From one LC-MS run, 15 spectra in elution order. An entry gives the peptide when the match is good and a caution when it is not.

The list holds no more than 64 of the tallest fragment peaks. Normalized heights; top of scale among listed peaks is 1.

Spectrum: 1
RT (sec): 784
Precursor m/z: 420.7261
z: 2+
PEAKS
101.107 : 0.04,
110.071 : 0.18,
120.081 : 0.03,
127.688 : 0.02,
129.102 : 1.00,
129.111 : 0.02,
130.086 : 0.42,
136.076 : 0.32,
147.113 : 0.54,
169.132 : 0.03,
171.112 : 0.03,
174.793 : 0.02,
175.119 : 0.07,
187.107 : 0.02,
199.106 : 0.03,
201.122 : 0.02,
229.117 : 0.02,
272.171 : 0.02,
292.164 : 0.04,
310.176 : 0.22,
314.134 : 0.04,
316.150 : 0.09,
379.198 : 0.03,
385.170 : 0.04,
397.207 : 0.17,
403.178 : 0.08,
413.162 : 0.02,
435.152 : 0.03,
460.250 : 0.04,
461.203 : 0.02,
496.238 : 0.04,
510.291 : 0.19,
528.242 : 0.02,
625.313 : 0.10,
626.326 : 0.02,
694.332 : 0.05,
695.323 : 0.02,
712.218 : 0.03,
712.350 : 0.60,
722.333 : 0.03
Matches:
1. KSDLSYK	0.99
Explained peaks: a(1) 101.107 | y(1)-H2O 129.102 | y(1)-NH3 130.086 | immonium Y 136.076 | y(1) 147.113 | b(2)-NH3 199.106 | int(LS) 201.122 | int(DL) 229.117 | y(2)-H2O 292.164 | y(2) 310.176 | b(3)-NH3 314.134 | int(SDL) 316.150 | y(3)-H2O 379.198 | y(3) 397.207 | int(SDLS) 403.178 | y(4) 510.291 | y(5) 625.313 | b(6) 694.332 | y(6)-NH3 695.323 | y(6) 712.350

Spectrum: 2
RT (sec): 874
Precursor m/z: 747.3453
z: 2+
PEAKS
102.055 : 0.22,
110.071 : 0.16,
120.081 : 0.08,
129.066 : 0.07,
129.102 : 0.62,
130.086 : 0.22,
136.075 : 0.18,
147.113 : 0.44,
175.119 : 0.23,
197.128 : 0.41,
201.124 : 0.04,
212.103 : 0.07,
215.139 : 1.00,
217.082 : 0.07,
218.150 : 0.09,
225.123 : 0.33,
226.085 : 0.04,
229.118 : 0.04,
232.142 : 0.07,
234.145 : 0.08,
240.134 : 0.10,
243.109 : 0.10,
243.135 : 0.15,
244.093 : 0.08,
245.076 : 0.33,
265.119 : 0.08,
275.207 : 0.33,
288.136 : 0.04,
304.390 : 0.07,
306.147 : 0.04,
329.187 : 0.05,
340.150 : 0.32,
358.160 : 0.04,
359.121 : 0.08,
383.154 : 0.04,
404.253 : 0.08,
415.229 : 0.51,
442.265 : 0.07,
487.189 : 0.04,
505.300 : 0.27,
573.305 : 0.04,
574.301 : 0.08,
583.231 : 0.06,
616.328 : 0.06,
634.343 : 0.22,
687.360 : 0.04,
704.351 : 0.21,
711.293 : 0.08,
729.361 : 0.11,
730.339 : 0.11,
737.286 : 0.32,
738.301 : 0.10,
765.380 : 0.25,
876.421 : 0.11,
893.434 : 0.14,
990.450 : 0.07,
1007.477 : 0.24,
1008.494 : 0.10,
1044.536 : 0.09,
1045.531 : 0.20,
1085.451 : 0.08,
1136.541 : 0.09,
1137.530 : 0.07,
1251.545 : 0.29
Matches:
1. ELDENQMETEKK	0.99
Explained peaks: a(1) 102.055 | y(1)-H2O 129.102 | y(1)-NH3 130.086 | y(1) 147.113 | int(LD-CO) 201.124 | a(2) 215.139 | int(DE-CO) 217.082 | b(2)-H2O 225.123 | int(LD) 229.118 | int(NQ) 243.109 | b(2) 243.135 | int(EN) 244.093 | int(DE) 245.076 | y(2) 275.207 | b(3)-H2O 340.150 | b(3) 358.160 | int(DEN) 359.121 | y(3) 404.253 | y(4) 505.300 | b(5)-H2O 583.231 | y(5)-H2O 616.328 | y(5) 634.343 | b(6)-H2O 711.293 | y(6) 765.380 | y(7)-NH3 876.421 | y(7) 893.434 | y(8)-NH3 990.450 | y(8) 1007.477 | y(9) 1136.541 | y(10) 1251.545

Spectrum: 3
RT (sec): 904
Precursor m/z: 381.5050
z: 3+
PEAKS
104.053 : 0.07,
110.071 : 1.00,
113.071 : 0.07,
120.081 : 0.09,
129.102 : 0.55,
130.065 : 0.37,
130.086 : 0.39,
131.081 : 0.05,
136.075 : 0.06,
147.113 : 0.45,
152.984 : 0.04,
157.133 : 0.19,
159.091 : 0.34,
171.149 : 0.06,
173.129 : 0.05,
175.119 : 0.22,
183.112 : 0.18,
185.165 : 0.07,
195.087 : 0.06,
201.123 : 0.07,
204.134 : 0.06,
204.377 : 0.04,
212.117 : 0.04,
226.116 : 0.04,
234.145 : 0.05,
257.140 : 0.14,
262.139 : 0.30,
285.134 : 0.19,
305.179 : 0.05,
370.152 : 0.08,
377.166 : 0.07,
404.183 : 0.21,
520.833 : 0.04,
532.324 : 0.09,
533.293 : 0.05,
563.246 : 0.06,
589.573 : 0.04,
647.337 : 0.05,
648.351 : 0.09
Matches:
1. HFHGTWDDK	0.90
Explained peaks: immonium H 110.071 | immonium F 120.081 | y(1)-H2O 129.102 | y(1)-NH3 130.086 | y(1) 147.113 | immonium W 159.091 | int(HG) 195.087 | a(2) 257.140 | y(2) 262.139 | b(2) 285.134 | y(3) 377.166 | b(3)-H2O 404.183 | y(4) 563.246

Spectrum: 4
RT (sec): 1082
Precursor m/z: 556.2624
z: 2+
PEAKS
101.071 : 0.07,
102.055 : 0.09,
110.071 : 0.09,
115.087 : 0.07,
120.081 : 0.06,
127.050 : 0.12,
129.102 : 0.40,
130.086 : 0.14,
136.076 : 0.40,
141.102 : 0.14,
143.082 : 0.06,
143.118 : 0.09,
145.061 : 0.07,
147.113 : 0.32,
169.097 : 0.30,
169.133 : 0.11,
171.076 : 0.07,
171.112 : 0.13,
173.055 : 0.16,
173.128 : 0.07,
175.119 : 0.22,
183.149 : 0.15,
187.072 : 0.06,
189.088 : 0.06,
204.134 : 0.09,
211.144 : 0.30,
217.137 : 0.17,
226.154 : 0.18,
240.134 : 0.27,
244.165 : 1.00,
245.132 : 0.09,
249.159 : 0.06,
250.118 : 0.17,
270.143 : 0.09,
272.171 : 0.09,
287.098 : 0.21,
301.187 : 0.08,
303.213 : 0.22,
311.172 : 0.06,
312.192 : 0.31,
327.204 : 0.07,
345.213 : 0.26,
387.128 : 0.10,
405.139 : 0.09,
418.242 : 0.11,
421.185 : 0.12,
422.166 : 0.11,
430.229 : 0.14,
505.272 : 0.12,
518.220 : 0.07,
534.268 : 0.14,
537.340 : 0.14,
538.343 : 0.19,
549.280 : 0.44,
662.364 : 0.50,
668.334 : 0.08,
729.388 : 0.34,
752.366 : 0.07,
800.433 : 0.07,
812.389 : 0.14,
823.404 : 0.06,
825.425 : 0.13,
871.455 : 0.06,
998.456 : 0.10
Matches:
1. GDNYLMDRK	0.98
Explained peaks: y(1)-H2O 129.102 | y(1)-NH3 130.086 | immonium Y 136.076 | a(2) 145.061 | y(1) 147.113 | b(2) 173.055 | b(3) 287.098 | y(2) 303.213 | y(3) 418.242 | y(4) 549.280 | y(5) 662.364 | y(6) 825.425

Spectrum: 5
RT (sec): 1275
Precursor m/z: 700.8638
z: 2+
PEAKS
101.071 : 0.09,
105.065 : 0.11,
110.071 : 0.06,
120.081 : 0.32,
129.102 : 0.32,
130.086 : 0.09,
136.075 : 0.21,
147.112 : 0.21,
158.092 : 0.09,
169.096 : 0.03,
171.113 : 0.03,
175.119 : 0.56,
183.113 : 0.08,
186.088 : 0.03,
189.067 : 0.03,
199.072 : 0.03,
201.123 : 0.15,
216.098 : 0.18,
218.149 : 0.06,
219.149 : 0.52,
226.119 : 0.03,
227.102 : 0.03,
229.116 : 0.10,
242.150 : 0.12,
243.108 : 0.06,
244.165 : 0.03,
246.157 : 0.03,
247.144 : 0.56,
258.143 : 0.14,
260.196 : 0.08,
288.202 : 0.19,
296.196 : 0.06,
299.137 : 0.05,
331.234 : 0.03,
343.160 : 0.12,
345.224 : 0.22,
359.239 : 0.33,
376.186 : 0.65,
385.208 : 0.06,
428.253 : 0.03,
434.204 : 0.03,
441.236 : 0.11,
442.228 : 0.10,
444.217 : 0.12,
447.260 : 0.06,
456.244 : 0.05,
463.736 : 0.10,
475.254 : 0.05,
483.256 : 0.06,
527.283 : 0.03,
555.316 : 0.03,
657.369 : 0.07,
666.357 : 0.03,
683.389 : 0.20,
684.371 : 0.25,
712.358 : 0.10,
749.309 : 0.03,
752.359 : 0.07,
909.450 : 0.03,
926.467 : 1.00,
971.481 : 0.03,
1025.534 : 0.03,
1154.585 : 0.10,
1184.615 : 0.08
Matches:
1. FVEVPEGAKPGDR	0.60
Explained peaks: immonium F 120.081 | y(1)-NH3 158.092 | y(1) 175.119 | int(VE-CO) 201.123 | a(2) 219.149 | int(PE) 227.102 | int(VE) 229.116 | b(2) 247.144 | b(3) 376.186 | y(4) 444.217 | a(4) 447.260 | y(9)++ 463.736 | b(4) 475.254 | int(PEGAK) 483.256 | y(9) 926.467 | y(10) 1025.534 | y(11) 1154.585

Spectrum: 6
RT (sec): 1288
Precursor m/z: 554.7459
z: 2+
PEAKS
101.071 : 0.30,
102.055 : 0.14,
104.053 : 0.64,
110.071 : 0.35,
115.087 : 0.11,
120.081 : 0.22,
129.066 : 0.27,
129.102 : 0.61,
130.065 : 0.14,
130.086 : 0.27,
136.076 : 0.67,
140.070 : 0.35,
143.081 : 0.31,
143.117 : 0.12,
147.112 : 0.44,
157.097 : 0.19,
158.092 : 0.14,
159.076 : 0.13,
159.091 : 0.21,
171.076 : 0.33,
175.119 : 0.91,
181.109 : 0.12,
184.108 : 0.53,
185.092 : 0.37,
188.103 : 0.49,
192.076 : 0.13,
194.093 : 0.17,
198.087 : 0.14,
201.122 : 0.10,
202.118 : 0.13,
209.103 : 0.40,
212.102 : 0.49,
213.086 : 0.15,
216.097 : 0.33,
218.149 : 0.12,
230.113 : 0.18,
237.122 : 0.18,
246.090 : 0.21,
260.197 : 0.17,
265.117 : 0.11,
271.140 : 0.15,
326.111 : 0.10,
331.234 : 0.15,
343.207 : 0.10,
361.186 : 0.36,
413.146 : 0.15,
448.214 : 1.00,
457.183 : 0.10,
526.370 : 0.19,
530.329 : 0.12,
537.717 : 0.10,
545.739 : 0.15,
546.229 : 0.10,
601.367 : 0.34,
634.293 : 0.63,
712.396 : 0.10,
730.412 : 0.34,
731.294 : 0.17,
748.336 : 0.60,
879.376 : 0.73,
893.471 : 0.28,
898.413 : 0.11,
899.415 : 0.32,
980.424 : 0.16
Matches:
1. QTMNWSGER	0.99
Explained peaks: a(1) 101.071 | immonium E 102.055 | immonium M 104.053 | y(1)-NH3 158.092 | immonium W 159.091 | y(1) 175.119 | a(2) 202.118 | b(2)-H2O 212.102 | b(2)-NH3 213.086 | y(4)-NH3++ 216.097 | b(2) 230.113 | int(MN) 246.090 | y(3) 361.186 | y(4) 448.214 | b(4)-H2O 457.183 | precursor-H2O++ 545.739 | precursor-NH3++ 546.229 | y(5) 634.293 | y(6) 748.336 | y(7) 879.376 | y(8) 980.424

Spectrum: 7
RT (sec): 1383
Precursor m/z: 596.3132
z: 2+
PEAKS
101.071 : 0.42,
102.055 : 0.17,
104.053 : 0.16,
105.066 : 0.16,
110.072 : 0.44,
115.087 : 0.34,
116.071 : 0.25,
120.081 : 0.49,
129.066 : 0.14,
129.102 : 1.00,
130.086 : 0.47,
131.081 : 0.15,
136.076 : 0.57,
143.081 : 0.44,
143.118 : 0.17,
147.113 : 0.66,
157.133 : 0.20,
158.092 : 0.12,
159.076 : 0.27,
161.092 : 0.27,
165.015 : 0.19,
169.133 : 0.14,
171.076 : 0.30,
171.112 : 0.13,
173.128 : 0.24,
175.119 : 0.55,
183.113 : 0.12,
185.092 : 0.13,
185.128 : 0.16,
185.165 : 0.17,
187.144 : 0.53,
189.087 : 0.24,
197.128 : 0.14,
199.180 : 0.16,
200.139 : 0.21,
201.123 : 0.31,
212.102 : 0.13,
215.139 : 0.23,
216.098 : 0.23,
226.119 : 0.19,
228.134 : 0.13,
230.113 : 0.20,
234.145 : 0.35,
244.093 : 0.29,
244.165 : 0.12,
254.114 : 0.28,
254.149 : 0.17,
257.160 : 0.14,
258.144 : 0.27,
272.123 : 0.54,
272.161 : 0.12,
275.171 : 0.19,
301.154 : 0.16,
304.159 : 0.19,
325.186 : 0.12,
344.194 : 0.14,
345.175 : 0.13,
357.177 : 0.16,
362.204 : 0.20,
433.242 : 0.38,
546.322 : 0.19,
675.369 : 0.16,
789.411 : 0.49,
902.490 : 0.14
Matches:
1. STTLNEIAQSK	0.99
Explained peaks: immonium Q 101.071 | immonium E 102.055 | y(1)-H2O 129.102 | y(1)-NH3 130.086 | y(1) 147.113 | a(2) 161.092 | b(2)-H2O 171.076 | b(2) 189.087 | y(2) 234.145 | b(3)-H2O 272.123 | y(3)-H2O 344.194 | y(3)-NH3 345.175 | int(LNE) 357.177 | y(3) 362.204 | y(4) 433.242 | y(5) 546.322 | y(6) 675.369 | y(7) 789.411 | y(8) 902.490

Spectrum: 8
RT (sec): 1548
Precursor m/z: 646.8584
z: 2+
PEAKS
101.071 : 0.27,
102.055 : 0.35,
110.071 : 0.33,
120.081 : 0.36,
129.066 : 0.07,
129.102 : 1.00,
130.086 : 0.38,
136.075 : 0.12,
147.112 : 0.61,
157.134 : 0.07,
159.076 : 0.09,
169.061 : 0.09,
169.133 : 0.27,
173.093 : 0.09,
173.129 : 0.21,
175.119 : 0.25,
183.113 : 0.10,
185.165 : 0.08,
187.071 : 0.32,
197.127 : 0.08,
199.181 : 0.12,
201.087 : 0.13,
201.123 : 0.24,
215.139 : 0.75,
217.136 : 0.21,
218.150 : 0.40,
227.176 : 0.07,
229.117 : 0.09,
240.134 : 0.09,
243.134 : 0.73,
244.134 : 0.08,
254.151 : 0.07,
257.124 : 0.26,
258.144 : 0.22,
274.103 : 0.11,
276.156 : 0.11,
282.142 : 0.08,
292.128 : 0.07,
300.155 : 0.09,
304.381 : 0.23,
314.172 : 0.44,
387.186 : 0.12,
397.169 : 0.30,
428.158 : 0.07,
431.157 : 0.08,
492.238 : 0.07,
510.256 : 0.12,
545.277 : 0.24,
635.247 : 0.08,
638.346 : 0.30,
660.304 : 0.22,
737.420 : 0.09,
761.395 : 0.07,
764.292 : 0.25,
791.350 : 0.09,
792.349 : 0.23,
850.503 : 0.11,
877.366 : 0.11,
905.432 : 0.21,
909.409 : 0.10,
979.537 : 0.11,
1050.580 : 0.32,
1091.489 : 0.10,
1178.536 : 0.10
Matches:
1. LEAELVKYEAK	0.99
Explained peaks: immonium E 102.055 | y(1)-H2O 129.102 | y(1)-NH3 130.086 | immonium Y 136.075 | y(1) 147.112 | y(2)-NH3 201.123 | a(2) 215.139 | y(2) 218.150 | b(2) 243.134 | b(3) 314.172 | y(4) 510.256 | y(5) 638.346 | y(6) 737.420 | y(7) 850.503 | y(8) 979.537 | y(9) 1050.580

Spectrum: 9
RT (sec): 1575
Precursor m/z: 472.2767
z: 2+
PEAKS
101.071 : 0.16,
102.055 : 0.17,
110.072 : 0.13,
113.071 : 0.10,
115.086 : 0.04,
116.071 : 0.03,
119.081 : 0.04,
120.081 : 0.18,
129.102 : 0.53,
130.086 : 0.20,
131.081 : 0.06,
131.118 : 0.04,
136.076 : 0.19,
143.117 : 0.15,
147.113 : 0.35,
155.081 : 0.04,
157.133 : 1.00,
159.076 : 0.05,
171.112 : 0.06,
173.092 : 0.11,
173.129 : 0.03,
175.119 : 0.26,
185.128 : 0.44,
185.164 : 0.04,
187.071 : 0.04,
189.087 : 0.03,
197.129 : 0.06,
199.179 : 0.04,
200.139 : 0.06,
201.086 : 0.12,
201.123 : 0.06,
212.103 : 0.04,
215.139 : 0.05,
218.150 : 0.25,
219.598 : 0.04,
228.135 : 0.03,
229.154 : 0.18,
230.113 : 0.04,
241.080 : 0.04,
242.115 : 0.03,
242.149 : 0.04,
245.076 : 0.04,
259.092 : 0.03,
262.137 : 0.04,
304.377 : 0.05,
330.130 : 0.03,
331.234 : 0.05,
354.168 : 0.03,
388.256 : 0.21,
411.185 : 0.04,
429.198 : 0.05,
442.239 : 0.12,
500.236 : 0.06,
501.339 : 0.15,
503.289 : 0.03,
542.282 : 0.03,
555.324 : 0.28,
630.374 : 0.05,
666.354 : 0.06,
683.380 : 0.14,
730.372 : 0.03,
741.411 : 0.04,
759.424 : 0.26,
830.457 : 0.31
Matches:
1. LAELEGLAK	0.90
Explained peaks: immonium E 102.055 | y(1)-H2O 129.102 | y(1)-NH3 130.086 | int(GL-CO) 143.117 | y(1) 147.113 | a(2) 157.133 | int(EG-CO) 159.076 | int(GL) 171.112 | int(AE-CO) 173.092 | b(2) 185.128 | int(EG) 187.071 | y(2)-H2O 200.139 | int(AE) 201.086 | y(2)-NH3 201.123 | y(2) 218.150 | int(GLA) 242.149 | y(3) 331.234 | y(4) 388.256 | int(ELEG) 429.198 | y(6) 630.374 | y(7)-H2O 741.411 | y(7) 759.424 | y(8) 830.457

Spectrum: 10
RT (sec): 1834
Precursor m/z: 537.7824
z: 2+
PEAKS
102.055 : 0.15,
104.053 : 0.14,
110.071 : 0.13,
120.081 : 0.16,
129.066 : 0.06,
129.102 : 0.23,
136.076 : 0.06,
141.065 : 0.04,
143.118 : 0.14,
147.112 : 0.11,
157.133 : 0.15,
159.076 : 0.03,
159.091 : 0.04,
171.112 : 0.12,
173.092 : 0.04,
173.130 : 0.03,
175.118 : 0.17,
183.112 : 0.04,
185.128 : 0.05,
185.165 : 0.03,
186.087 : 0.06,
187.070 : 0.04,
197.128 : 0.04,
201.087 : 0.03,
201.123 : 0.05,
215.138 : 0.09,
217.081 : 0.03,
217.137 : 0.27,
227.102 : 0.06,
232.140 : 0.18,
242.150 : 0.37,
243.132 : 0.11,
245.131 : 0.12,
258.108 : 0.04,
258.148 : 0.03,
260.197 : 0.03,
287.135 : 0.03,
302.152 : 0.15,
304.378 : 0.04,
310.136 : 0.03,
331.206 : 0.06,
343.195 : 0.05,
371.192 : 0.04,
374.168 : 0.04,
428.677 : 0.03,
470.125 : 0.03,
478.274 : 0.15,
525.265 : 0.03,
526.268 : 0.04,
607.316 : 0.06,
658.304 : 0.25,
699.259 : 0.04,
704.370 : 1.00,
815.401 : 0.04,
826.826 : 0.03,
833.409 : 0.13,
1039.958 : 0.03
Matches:
1. AGLEPEFVGR	0.99
Explained peaks: immonium E 102.055 | immonium F 120.081 | b(2) 129.066 | int(GL-CO) 143.118 | int(GL) 171.112 | y(1) 175.118 | int(LE-CO) 215.138 | int(EP) 227.102 | y(2) 232.140 | b(3) 242.150 | int(LE) 243.132 | y(3) 331.206 | a(4) 343.195 | b(4) 371.192 | int(PEF) 374.168 | y(4) 478.274 | y(5) 607.316 | y(6) 704.370 | y(7)-H2O 815.401 | y(7) 833.409

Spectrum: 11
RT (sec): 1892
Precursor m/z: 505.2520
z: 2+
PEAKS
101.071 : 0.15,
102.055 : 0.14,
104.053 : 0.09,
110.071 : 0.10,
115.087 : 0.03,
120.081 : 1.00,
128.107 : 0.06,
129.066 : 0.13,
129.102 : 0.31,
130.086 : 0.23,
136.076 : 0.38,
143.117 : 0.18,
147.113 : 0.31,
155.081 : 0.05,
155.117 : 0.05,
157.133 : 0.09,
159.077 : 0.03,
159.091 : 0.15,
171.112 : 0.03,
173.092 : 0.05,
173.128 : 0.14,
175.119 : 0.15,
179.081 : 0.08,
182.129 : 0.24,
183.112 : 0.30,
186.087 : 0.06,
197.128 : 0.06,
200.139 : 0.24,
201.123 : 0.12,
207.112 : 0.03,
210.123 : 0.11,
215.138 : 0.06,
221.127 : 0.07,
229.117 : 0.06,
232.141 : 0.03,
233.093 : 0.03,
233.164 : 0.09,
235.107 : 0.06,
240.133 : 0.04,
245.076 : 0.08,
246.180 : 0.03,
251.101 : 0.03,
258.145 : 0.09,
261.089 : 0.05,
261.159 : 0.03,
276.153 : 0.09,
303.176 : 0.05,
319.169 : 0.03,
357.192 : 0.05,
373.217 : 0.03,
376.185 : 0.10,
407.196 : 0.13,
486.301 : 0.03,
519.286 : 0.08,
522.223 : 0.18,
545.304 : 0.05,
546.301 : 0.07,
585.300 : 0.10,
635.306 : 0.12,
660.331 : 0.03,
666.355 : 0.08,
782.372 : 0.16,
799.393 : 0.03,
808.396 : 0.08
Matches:
1. QVFLDMEK	0.90
Explained peaks: a(1) 101.071 | immonium E 102.055 | immonium M 104.053 | immonium F 120.081 | y(1)-H2O 129.102 | y(1)-NH3 130.086 | y(1) 147.113 | a(2) 200.139 | int(LD-CO) 201.123 | b(2)-H2O 210.123 | int(LD) 229.117 | int(ME-CO) 233.093 | int(FL-CO) 233.164 | y(2)-H2O 258.145 | int(ME) 261.089 | int(FL) 261.159 | y(2) 276.153 | b(3)-H2O 357.192 | int(FLD) 376.185 | y(3) 407.196 | y(4) 522.223 | b(5)-H2O 585.300 | y(5) 635.306 | y(6) 782.372

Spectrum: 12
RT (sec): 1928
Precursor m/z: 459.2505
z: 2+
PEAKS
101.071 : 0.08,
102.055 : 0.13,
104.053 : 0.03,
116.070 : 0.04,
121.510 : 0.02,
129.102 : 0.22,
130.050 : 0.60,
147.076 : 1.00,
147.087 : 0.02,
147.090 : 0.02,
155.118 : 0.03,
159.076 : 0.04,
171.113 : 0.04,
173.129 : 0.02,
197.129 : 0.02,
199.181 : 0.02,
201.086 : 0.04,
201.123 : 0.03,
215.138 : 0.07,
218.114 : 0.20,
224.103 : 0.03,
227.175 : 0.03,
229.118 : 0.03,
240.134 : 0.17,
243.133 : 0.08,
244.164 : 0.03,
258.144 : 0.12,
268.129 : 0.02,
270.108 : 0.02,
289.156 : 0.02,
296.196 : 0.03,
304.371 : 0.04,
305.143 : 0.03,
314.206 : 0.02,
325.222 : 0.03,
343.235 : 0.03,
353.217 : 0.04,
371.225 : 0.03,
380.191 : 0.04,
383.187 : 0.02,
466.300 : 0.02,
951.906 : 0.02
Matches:
1. LGSILESAQ	0.90
Explained peaks: immonium Q 101.071 | immonium E 102.055 | y(1)-NH3 130.050 | y(1) 147.076 | int(SA) 159.076 | b(2) 171.113 | int(SI-CO) 173.129 | int(IL-CO) 199.181 | y(2)-NH3 201.086 | int(SI) 201.123 | int(LE-CO) 215.138 | y(2) 218.114 | int(IL) 227.175 | b(3)-H2O 240.134 | int(LE) 243.133 | b(3) 258.144 | int(SIL-H2O) 296.196 | y(3) 305.143 | int(SIL) 314.206 | a(4) 343.235 | b(4)-H2O 353.217 | b(4) 371.225 | b(5)-H2O 466.300

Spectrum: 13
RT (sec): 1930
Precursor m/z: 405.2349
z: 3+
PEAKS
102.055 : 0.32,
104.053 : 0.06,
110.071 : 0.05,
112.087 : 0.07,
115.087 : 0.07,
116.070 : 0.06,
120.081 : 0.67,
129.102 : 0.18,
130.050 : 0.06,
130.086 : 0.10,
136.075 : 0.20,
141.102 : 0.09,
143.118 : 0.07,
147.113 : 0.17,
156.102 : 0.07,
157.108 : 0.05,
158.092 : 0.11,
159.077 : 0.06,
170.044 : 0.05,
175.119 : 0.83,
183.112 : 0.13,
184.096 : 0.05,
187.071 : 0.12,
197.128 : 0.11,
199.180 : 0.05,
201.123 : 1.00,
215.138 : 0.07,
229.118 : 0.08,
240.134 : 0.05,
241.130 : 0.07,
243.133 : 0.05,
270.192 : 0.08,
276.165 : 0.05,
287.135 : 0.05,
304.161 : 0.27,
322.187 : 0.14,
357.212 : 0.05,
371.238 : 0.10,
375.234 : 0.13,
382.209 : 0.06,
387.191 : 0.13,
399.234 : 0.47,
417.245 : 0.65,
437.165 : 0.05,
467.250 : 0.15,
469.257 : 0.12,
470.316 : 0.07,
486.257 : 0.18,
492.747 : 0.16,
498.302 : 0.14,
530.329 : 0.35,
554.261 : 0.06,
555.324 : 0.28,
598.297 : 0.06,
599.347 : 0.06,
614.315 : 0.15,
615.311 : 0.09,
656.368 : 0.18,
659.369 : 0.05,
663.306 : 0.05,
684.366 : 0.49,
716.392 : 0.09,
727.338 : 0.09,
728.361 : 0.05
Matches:
1. RLEVGEILER	0.99
Explained peaks: immonium E 102.055 | immonium R-NH3 112.087 | y(1)-H2O 157.108 | y(1)-NH3 158.092 | y(1) 175.119 | b(2) 270.192 | y(2)-NH3 287.135 | y(2) 304.161 | a(3) 371.238 | b(3)-NH3 382.209 | b(3) 399.234 | y(3) 417.245 | b(4) 498.302 | y(4) 530.329 | b(5) 555.324 | a(6) 656.368 | y(5) 659.369 | b(6) 684.366 | y(6) 716.392

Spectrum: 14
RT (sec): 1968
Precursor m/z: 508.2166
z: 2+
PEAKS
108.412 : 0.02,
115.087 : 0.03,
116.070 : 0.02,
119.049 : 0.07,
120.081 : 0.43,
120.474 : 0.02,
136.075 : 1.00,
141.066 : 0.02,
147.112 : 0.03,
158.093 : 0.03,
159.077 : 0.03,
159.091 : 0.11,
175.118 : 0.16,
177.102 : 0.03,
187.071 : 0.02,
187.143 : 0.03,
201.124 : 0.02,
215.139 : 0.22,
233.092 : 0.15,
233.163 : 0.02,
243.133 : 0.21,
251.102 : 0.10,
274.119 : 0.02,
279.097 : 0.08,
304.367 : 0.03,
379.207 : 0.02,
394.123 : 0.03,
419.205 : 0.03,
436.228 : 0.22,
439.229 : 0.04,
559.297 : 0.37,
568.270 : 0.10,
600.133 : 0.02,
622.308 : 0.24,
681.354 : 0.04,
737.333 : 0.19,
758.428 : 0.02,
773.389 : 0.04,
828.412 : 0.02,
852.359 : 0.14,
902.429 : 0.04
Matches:
1. YDDWGGFR	0.98
Explained peaks: immonium F 120.081 | immonium Y 136.075 | y(1)-NH3 158.093 | immonium W 159.091 | y(1) 175.118 | a(2) 251.102 | b(2) 279.097 | y(3) 379.207 | b(3) 394.123 | y(4)-NH3 419.205 | y(4) 436.228 | y(5) 622.308 | y(6) 737.333 | y(7) 852.359

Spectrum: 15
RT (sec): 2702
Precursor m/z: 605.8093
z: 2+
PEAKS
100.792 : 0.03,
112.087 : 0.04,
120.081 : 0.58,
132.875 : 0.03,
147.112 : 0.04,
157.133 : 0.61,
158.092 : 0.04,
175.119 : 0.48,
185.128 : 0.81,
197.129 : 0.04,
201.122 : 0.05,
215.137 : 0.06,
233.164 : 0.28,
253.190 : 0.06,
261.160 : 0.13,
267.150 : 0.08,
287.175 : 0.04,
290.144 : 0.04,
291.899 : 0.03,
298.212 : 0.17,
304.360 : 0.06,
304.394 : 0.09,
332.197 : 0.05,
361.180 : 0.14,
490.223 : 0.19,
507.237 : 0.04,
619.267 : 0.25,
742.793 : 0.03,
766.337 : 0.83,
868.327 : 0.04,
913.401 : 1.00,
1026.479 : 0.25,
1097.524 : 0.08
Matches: unknown

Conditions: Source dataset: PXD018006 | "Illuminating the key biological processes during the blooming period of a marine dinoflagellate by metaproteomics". The sample material stems from Prorocentrum donghaiense. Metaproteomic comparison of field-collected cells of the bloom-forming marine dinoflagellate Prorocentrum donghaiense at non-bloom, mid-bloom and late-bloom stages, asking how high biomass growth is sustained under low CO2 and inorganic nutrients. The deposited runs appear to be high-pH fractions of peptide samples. Sample conditions: material: cells (field phytoplankton); setting: coastal sea, dinoflagellate bloom area; extract: tryptic peptides, high-pH reversed-phase fraction. Enzyme used for proteolysis: trypsin. Run on Q Exactive HF, fragmented with HCD.